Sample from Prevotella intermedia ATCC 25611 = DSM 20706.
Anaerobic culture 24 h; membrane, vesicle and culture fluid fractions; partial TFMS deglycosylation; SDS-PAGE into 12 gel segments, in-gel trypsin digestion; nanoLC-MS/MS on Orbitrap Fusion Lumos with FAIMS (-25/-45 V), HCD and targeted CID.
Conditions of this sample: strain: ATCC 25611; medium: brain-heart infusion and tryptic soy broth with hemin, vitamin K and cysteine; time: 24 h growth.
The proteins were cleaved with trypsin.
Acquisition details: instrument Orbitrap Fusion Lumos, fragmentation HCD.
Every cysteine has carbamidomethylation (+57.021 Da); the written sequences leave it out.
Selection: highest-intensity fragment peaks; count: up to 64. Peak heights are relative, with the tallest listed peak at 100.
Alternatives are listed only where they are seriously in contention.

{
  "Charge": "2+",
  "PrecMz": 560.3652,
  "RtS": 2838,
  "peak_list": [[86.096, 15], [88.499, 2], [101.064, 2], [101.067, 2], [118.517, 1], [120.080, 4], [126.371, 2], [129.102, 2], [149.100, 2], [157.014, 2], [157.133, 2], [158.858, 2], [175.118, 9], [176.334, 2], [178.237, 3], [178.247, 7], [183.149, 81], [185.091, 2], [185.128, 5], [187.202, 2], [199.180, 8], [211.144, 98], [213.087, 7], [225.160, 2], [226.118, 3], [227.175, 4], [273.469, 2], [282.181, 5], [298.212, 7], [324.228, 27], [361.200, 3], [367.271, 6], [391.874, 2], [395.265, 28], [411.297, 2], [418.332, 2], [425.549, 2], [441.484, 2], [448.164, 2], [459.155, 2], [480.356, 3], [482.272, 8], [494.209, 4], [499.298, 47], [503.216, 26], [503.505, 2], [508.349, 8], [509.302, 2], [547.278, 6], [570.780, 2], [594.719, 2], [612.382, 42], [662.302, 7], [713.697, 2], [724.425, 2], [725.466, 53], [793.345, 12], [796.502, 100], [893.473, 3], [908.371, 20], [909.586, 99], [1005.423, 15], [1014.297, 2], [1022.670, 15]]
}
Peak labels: y1 +R (175.118), y4 +PQV (499.298), y5 +L (612.382), y6 +I (725.466), y7 +A (796.502), y8 +I (909.586), y9 +L (1022.670), b2 +PL (211.144), b3 +I (324.228), b4 +A (395.265), b5 +I (508.349), y4-NH3 (482.272), a2 (183.149), a4 (367.271), a5 (480.356), internal-IA-CO (157.133), internal-IA (185.128), internal-LI-CO (199.180), internal-PQ (226.118), internal-LI (227.175), internal-LIA (298.212), internal-LIAI (411.297), Imm-L/I (86.096)
Top hit: PLIAILPQVR - firm, 99%
Modifications: none | Monoisotopic mass: 1118.7176 Da | Precursor error: -1.5 ppm | Matched intensity: 79% | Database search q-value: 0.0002 | Precursor neutral mass: 1118.716 Da | Residues whose order the peaks leave open: P7-V9